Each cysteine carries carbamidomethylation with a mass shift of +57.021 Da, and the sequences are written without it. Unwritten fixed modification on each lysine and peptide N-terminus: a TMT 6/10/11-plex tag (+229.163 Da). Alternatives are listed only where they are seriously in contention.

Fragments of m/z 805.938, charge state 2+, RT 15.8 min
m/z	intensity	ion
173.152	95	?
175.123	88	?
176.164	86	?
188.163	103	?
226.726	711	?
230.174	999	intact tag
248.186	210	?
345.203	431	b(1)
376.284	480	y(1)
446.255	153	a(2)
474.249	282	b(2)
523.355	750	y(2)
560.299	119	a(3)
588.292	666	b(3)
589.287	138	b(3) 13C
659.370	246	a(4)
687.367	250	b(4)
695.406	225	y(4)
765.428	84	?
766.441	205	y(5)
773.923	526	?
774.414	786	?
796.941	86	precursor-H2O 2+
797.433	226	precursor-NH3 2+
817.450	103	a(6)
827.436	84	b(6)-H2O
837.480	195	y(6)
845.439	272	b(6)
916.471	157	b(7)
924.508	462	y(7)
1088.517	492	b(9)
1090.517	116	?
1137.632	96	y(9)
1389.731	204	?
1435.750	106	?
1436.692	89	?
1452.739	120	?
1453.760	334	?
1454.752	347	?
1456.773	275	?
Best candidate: DENVSAAGDFK
Confidence: almost certain
Mods: only the fixed ones
Molecular formula: C64[13C]8H113N15[15N]2O24
Monoisotopic mass: 1609.8353 Da
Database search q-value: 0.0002
Measured neutral mass: 1609.861 Da

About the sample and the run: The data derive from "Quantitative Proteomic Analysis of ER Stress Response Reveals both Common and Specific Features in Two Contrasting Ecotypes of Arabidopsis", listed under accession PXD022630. Taxon: Arabidopsis thaliana. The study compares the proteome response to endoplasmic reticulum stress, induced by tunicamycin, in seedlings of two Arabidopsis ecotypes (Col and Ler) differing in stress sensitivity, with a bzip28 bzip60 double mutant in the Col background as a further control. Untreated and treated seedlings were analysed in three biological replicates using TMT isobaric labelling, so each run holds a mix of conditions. Experimental condition: material: whole seedlings. Protein cleavage by trypsin. Instrument used: Q Exactive. Fragmentation used: HCD.